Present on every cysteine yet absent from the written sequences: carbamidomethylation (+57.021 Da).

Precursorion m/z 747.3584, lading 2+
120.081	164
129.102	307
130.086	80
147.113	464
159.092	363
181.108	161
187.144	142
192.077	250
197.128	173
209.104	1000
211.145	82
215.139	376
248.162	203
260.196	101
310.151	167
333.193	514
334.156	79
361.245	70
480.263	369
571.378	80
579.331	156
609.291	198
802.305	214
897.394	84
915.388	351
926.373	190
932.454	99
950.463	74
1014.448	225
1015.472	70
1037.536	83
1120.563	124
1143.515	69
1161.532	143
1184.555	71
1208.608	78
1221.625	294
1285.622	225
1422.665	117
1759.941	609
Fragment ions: y1 +K (147.113) | y2 +W (333.193) | y3 +F (480.263) | y4 +V (579.331) | y8 (1037.536) | y9 +M[+15.9949] (1184.555) | y10 +T (1285.622) | y11 +H (1422.665) | b2 +AH (209.104) | b3 +T (310.151) | b7 (802.305) | b8 +I (915.388) | b9 +V (1014.448) | b10 +F (1161.532) | y1-H2O (129.102) | y1-NH3 (130.086) | y9-CH4SO (1120.563) | y10-CH4SO (1221.625) | b8-H2O (897.394) | b9-CH4SO (950.463) | b10-H2O (1143.515) | a2 (181.108) | FW internal (334.156) | imm F (120.081) | imm W (159.092)
Sequence: AHTM[+15.9949]TEDIVFWK
Estimated probability: 99%
Could also be: none
Calculated monoisotopic mass: 1492.7021 Da
Mass error: +0.1 ppm
Cleavages seen: 9 of 11
Observed mass: 1492.702 Da

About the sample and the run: Species listed for the study: Spodoptera frugiperda and Trichoplusia ni. Recorded for this sample: strain: High Five; material: cells; extract: tryptic peptides, high pH reversed-phase prefractionated; method: MaxQuant Andromeda peak list, HCD FTMS. Proteins were subjected to digestion with trypsin. Fragment m/z values are singly charged equivalents where a charge could be assigned, and as recorded otherwise.